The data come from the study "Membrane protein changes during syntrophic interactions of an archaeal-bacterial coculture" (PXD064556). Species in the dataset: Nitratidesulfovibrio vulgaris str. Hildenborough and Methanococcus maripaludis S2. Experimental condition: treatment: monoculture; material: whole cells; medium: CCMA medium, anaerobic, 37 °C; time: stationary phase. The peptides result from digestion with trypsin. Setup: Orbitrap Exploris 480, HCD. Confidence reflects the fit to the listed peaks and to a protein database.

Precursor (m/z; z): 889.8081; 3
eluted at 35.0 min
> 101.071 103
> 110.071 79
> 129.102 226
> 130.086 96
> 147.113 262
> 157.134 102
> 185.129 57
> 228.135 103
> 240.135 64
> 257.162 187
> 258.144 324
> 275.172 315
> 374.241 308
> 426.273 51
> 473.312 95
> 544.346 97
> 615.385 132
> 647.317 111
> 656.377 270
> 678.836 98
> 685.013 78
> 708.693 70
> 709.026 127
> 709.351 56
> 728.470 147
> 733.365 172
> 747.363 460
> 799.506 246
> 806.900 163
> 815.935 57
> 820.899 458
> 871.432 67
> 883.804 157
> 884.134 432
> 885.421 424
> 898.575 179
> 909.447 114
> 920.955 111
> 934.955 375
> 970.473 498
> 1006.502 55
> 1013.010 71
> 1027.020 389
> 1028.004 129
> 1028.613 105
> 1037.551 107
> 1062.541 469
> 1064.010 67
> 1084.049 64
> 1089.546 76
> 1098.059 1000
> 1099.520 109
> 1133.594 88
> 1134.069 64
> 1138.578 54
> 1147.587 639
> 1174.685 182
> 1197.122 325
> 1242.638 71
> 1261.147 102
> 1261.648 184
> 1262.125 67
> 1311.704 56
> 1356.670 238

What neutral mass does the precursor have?
2666.402 Da, which is the difference m/z − 1.00728 multiplied by 3.

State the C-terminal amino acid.
The residue is lysine (K).

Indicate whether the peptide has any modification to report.
Nope.

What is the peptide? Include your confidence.
AIFYREEKGFDHFEVALAAVVQK (prob. 99%)

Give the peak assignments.
imm Q 101.071; imm H 110.071; y1-H2O 129.102; y1-NH3 130.086; y1 147.113; a2 157.134; b2 185.129; internal VQ 228.135; y2-H2O 257.162; y2-NH3 258.144; y2 275.172; y3 374.241; y4 473.312; y5 544.346; y6 615.385; y12++ 656.377; b11++ 678.836; y7 728.470; b12++ 747.363; y8 799.506; y15++ 815.935; b13++ 820.899; precursor-H2O+++ 883.804; precursor-NH3+++ 884.134; b14++ 885.421; y9 898.575; b7 909.447; b15++ 934.955; b16++ 970.473; b17++ 1027.020; b8 1037.551; b18++ 1062.541; b19-NH3++ 1089.546; b19++ 1098.059; b20-H2O++ 1138.578; b20++ 1147.587; y11 1174.685; b21++ 1197.122; b22++ 1261.147; b22++ iso1 1261.648; b11 1356.670

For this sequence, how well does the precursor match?
The m/z should be 889.8025 in theory, so the error is +6.3 ppm.

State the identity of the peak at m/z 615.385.
The peak at m/z 615.385 belongs to y6, i.e. the last 6 residues (AAVVQK), charge 1+.

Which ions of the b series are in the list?
b2, b7, b8, b11, b12, b13, b14, b15, b16, b17, b18, b19, b20, b21 and b22.